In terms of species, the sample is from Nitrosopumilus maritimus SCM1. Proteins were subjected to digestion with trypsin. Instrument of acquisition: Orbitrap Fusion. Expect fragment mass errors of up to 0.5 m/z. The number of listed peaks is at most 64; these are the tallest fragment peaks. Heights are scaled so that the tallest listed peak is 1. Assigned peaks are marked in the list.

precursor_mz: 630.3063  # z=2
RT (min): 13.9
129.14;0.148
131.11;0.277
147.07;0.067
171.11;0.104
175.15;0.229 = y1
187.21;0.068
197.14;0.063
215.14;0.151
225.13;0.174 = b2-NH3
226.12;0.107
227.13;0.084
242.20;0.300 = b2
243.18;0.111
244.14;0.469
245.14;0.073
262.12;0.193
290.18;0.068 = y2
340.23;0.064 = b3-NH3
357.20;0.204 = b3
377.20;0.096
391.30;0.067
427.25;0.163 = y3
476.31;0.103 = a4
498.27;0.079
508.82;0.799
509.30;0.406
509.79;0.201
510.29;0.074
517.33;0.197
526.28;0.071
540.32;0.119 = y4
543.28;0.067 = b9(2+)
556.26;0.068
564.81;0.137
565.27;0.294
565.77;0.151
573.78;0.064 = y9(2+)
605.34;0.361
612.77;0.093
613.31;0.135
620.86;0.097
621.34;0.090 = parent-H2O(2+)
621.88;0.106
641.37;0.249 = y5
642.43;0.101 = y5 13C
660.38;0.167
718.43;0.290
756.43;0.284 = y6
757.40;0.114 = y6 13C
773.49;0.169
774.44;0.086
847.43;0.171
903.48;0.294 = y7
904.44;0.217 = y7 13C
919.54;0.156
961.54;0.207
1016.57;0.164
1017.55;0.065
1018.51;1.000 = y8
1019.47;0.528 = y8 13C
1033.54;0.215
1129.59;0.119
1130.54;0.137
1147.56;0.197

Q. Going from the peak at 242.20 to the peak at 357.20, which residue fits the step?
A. Between the peaks lies a gap of 115.00, matching aspartate (D), for which the residue mass is 115.03.

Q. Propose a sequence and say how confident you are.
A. {"LQDFDTLHDR": 0.99}

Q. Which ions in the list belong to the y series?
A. y1, y2, y3, y4, y5, y6, y7, y8 and y9.

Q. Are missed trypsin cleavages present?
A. Missed cleavages: none.

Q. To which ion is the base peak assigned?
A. m/z 1018.51 is y8: the last 8 residues (DFDTLHDR), charge 1+.